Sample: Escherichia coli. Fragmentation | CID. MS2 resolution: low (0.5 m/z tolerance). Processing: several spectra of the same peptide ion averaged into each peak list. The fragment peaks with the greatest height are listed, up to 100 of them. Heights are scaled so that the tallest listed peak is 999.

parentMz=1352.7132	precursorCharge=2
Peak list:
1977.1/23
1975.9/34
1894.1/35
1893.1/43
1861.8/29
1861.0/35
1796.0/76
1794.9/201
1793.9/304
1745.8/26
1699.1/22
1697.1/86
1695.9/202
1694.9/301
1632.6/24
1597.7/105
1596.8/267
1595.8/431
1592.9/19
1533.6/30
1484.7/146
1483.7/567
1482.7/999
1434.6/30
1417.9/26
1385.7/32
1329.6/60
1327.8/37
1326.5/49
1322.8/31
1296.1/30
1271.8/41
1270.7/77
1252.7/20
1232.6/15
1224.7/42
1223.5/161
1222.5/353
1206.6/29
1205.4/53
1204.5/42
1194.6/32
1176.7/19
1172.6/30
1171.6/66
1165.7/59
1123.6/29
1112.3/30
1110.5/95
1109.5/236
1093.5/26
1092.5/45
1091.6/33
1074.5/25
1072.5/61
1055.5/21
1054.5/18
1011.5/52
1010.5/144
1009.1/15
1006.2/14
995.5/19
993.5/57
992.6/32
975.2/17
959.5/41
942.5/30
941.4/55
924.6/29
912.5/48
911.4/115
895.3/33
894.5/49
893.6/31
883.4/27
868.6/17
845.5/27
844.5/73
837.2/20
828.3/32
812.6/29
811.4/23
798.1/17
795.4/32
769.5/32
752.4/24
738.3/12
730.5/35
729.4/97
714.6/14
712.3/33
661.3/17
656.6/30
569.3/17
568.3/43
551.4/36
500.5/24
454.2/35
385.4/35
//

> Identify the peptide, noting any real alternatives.
PAIGDNPFVVVLPDVVIDDASADPLR - high, 99%

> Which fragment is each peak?
454.2: b(5) | 568.3: b(6) | 569.3: b(6) isotope | 712.3: y(7)-NH3 | 729.4: y(7) | 730.5: y(7) isotope | 795.4: b(8)-NH3 | 844.5: y(8) | 845.5: y(8) isotope | 883.4: a(9) | 894.5: b(9)-NH3 | 911.4: b(9) | 912.5: b(9) isotope | 941.4: y(9)-H2O | 942.5: y(9)-H2O isotope | 959.5: y(9) | 992.6: b(10)-H2O | 993.5: b(10)-NH3 | 1010.5: b(10) | 1011.5: b(10) isotope | 1054.5: y(10)-H2O | 1055.5: y(10)-NH3 | 1072.5: y(10) | 1091.6: b(11)-H2O | 1092.5: b(11)-NH3 | 1093.5: b(11)-NH3 isotope | 1109.5: b(11) | 1110.5: b(11) isotope | 1171.6: y(11) | 1172.6: y(11) isotope | 1194.6: a(12) | 1222.5: b(12) | 1223.5: b(12) isotope | 1252.7: y(12)-H2O | 1270.7: y(12) | 1271.8: y(12) isotope | 1385.7: y(13) | 1434.6: b(14) | 1482.7: y(14) | 1483.7: y(14) isotope | 1595.8: y(15) | 1596.8: y(15) isotope | 1694.9: y(16) | 1695.9: y(16) isotope | 1793.9: y(17) | 1794.9: y(17) isotope | 1861.0: b(18) | 1861.8: b(18) isotope | 1893.1: y(18) | 1894.1: y(18) isotope | 1975.9: b(19) | 1977.1: b(19) isotope